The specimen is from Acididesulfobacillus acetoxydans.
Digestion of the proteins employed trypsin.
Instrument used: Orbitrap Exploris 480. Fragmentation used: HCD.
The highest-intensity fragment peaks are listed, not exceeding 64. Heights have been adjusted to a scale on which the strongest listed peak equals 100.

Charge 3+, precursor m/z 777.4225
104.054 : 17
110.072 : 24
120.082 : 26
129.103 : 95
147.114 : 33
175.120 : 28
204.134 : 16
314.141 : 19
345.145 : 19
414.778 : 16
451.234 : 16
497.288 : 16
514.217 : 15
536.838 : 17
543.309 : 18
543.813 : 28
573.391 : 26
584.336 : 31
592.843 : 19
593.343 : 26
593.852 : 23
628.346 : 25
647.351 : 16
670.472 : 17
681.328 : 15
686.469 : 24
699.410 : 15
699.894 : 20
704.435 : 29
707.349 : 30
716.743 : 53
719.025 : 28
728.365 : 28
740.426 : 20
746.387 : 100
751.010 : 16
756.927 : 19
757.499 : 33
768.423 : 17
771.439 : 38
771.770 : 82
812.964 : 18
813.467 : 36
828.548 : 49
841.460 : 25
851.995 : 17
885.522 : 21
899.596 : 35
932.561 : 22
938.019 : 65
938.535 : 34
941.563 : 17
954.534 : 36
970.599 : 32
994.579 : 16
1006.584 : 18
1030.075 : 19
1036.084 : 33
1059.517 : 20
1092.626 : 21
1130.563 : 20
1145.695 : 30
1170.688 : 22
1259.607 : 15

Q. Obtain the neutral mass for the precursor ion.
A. A neutral mass of 2329.246 Da follows from (m/z − 1.00728) × 3.

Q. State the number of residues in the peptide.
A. Residue count: 22.

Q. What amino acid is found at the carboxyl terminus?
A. It is arginine (R).

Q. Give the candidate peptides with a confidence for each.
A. RFEEALPTDAETAAAALKKAAR
Conf.: confident
Also possible: none

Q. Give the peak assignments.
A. Imm-F at 120.082; y1 at 175.120; y8^2 at 414.778; internal-PTDAE at 514.217; y5 at 573.391; y6 at 686.469; b13-H2O^2 at 707.349; b6-H2O at 728.365; b6 at 746.387; y7 at 757.499; y8 at 828.548; y9 at 899.596; y10 at 970.599; b9 at 1059.517; b10 at 1130.563; b11 at 1259.607

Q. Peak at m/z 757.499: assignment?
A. The annotation at m/z 757.499 is y7, which stands for the last 7 residues (ALKKAAR), charge 1+.